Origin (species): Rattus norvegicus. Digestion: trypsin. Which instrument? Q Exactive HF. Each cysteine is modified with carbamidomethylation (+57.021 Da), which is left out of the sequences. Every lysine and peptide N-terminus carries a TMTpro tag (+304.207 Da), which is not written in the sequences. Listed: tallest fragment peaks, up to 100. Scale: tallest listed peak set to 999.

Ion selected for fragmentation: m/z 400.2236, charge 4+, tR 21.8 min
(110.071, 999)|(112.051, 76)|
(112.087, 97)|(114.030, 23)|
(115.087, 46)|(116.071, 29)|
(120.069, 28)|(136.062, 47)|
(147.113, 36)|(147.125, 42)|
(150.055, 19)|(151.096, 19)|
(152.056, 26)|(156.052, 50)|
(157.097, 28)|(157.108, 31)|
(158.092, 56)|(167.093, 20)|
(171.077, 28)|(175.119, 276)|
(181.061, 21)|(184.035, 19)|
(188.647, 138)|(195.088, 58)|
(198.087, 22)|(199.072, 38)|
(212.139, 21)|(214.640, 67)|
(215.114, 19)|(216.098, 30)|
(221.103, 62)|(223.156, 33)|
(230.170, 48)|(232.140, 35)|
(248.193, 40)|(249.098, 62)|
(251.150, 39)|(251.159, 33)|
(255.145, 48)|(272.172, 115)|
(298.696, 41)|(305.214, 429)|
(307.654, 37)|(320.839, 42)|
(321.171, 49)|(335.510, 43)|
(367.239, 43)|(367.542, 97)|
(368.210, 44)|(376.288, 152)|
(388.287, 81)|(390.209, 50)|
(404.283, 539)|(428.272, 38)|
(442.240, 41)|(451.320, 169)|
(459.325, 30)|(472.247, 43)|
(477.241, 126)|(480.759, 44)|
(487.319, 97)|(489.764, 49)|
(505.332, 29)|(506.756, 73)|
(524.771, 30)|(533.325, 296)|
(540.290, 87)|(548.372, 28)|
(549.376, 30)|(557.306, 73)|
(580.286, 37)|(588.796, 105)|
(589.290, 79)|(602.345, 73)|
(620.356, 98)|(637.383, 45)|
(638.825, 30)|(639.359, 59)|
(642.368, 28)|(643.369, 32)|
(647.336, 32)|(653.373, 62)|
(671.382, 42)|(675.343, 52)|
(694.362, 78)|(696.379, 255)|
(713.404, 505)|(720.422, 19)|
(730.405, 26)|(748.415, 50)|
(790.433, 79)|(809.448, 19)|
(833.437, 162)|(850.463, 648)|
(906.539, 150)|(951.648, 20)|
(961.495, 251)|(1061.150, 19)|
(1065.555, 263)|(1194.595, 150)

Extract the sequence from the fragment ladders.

The precursor ion (m/z 400.2236, charge 4+) has a neutral mass of 1596.865 Da.

Start at 19.018 (water plus a proton) and follow the y series from the C-terminus:
y1 175.119: +156.101 = R
y2 272.172: +97.053 = P
y3 428.272: +156.100 = R
y ion 713.404: +285.132 = tentatively E + R, or V + W, order unknown
y ion 850.463: +137.059 = H
y ion 1065.555: +215.092 = tentatively N + T, or Q + S, order unknown
y ion 1194.595: +129.040 = E
Gap between the last y ion and the whole peptide (MH+): 403.28 = V with the terminal +304.21

b series, read from the N-terminus, starting from a proton (1.007):
b1 404.283: +403.276 = V with the terminal +304.21
b2 533.325: +129.042 = E
b3 620.356: +87.031 = S
b4 748.415: +128.059 = Q

Together the steps give VESQH<gap 285.132>RPR, with each open stretch written as its mass.

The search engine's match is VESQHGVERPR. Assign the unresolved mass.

Gap 285.132 -> GVE (285.132)
The peptide's calculated mass is 1596.866 Da.

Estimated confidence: firm
Fragment annotation:
imm. H	110.071
imm. R-NH3	112.087
GV internal	157.097
y1-H2O	157.108
y1-NH3	158.092
HG-CO internal	167.093
y1	175.119
HG internal	195.088
SQ-H2O internal	198.087
y3 2+	214.640
SQ internal	216.098
y2-NH3	255.145
y2	272.172
whole tag	305.214
a1	376.288
b1	404.283
y3	428.272
GVER internal	442.240
y8-H2O 2+	480.759
y8 2+	489.764
a2	505.332
y9-NH3 2+	524.771
b2	533.325
y4-NH3	540.290
y10-H2O 2+	588.796
y10-NH3 2+	589.290
b3-H2O	602.345
b3	620.356
y5-NH3	639.359
y6-NH3	696.379
y6	713.404
a4	720.422
b4-H2O	730.405
b4	748.415
y7-NH3	833.437
y7	850.463
y8-NH3	961.495
y9	1065.555
y10	1194.595